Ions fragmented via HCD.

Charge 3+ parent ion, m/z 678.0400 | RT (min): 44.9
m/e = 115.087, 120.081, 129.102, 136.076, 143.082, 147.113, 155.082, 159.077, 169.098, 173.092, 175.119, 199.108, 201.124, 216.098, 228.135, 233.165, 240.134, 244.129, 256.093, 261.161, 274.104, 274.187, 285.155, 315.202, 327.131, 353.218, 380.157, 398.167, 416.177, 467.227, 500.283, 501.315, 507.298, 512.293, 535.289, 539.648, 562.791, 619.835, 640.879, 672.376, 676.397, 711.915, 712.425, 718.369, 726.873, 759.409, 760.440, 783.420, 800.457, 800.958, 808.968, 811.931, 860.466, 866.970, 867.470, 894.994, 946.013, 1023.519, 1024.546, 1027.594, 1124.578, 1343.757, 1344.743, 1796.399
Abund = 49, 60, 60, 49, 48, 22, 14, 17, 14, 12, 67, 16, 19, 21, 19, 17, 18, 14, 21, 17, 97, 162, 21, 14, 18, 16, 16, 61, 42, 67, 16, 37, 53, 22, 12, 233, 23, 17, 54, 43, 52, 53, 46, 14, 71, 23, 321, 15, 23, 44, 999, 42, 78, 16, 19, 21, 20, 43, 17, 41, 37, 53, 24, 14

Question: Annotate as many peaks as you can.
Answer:
175.119: y1 +R
274.187: y2 +V
500.283: y4 +PE
1027.594: y9
640.879: y11^2 +PR
676.397: y12^2 +A
711.915: y13^2 +A
760.440: y14^2 +P
808.968: y15^2 +P
894.994: y17^2 +GD
143.082: b2 +AA
244.129: b3 +T
416.177: b5 +GD
800.457: y15-NH3^2
398.167: b5-H2O
115.087: a2
155.082: int(AT-H2O)
159.077: int(TG)
169.098: int(PA)
173.092: int(AT)
240.134: int(PAA)
256.093: int(TGD-H2O)
274.104: int(TGD)
120.081: immonium F
800.958: y15-NH3^2 13C

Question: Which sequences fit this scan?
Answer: AATGDPPAAPRPAFVIPEVR
ID confidence: 99%
Also possible: none

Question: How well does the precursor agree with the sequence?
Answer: The mass error is +3.9 ppm, as the calculated m/z is 678.0373.

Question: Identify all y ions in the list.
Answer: y1, y2, y4, y9, y11, y12, y13, y14, y15 and y17.